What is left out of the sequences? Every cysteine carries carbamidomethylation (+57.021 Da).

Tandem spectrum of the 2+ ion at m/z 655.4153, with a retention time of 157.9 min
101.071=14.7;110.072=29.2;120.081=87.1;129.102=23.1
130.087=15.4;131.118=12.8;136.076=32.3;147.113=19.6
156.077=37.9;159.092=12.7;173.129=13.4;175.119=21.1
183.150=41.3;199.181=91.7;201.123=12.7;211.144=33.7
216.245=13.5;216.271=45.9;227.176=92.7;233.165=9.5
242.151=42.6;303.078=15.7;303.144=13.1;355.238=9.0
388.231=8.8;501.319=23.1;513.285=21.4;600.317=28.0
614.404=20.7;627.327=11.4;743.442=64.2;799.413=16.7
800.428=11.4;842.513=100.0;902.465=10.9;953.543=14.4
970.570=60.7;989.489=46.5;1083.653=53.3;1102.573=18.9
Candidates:
- ILLQVEILNVR (secure, 99%)
Modifications: none
Calculated mass: 1308.8129 Da
Mass error: +2.4 ppm
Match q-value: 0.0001
Peak assignments:
101.071	imm(Q)
175.119	y1
199.181	a2
227.176	b2
242.151	internal-LQ
388.231	y3
501.319	y4
614.404	y5
743.442	y6
842.513	y7
953.543	y8-NH3
970.570	y8
1083.653	y9

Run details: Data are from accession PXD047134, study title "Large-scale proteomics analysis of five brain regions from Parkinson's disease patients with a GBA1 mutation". The sample was obtained from Homo sapiens. Recorded for this sample: material: brain tissue; clinical group: idiopathic Parkinson's disease. The proteins had been digested by trypsin. Instrument = Q Exactive HF; fragmentation = HCD.